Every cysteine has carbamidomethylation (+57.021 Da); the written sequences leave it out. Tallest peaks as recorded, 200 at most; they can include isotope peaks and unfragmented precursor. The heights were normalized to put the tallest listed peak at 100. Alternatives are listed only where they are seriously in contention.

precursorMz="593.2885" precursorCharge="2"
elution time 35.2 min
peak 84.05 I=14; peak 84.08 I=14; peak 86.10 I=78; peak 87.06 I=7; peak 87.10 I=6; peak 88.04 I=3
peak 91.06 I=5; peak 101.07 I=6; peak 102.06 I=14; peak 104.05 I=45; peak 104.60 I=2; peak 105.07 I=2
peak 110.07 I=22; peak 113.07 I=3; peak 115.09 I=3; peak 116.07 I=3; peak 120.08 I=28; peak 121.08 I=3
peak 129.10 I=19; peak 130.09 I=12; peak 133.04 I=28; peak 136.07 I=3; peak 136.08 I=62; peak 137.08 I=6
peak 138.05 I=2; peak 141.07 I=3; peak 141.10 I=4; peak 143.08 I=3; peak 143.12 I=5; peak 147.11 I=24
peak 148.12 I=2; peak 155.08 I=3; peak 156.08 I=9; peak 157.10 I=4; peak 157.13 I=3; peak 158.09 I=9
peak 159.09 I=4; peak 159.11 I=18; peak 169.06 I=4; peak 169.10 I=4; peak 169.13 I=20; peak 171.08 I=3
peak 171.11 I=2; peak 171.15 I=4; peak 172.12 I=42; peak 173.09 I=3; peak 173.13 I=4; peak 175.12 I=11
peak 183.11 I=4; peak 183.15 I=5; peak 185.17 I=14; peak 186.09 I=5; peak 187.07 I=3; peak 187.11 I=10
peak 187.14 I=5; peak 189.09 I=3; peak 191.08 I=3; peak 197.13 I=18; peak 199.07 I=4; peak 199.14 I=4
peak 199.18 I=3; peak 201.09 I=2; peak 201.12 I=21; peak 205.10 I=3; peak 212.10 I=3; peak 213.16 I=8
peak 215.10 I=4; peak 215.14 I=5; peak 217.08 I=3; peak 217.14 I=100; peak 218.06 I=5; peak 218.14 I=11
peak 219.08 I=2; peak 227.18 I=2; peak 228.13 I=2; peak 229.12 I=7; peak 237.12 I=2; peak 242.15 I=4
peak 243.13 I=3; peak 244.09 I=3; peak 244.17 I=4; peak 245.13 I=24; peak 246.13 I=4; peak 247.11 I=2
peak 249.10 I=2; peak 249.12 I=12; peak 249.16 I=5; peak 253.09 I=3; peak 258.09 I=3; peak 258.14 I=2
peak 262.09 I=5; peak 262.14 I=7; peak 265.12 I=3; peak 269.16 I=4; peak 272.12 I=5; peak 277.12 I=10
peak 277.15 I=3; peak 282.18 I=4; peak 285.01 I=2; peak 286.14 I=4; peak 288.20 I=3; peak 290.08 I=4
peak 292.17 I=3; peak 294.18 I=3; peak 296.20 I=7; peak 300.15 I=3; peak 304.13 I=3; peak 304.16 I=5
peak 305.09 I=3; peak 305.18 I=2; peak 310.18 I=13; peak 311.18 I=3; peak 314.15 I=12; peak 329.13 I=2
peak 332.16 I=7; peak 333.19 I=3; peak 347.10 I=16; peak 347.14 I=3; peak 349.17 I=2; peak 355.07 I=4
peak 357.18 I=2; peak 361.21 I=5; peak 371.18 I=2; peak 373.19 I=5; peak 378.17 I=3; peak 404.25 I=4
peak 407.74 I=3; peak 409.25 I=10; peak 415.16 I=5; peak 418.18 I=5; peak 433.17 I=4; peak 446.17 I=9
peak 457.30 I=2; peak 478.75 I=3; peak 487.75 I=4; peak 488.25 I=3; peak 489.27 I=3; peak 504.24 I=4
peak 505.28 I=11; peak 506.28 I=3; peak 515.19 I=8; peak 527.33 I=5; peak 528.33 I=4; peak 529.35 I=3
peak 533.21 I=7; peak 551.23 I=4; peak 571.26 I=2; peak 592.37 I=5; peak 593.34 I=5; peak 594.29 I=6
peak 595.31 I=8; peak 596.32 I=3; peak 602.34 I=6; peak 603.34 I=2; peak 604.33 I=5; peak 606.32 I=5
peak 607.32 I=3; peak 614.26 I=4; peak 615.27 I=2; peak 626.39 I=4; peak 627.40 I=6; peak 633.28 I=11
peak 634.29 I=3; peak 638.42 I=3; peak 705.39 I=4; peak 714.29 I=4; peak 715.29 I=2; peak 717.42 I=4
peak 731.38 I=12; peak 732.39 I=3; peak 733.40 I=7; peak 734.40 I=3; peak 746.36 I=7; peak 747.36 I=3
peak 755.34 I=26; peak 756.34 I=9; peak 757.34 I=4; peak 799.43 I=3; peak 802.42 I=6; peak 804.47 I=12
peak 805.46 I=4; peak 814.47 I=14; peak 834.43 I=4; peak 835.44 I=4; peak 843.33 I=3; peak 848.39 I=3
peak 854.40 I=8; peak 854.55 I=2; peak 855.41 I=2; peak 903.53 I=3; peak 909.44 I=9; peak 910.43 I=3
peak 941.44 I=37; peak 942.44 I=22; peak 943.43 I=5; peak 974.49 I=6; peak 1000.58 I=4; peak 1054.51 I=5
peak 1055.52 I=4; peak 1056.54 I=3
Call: MLSVCGEVYK (confidence 99%)
Monoisotopic mass: 1184.5570 Da
Share of listed intensity explained: 44%
Bond coverage: 8 of 9
Measured neutral mass: 1184.562 Da
Matched peaks:
immonium E-H2O	84.05
immonium K-NH3	84.08
immonium L/I	86.10
immonium L/I 13C	87.10
immonium E	102.06
immonium M	104.05
y1-H2O	129.10
y1-NH3	130.09
immonium C(cam)	133.04
immonium Y	136.08
immonium Y 13C	137.08
y1	147.11
y1 13C	148.12
a2	217.14
a2 13C	218.14
b2	245.13
b2 13C	246.13
int GEV	286.14
y2-H2O	292.17
y2	310.18
b3-H2O	314.15
int SVC-H2O	329.13
b3	332.16
int CGE	347.10
int SVC	347.14
y6 2+	378.17
y3	409.25
int VCGE	446.17
y5	595.31
y5 13C	596.32
y6	755.34
y6 13C	756.34
y6 13C2	757.34
y7	854.40
y7 13C	855.41
y8	941.44
y8 13C	942.44
y9	1054.51
y9 13C	1055.52

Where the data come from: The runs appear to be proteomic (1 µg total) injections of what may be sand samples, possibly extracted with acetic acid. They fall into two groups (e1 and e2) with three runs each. Enzymatic digestion was performed using trypsin. Spectra were acquired by HCD fragmentation.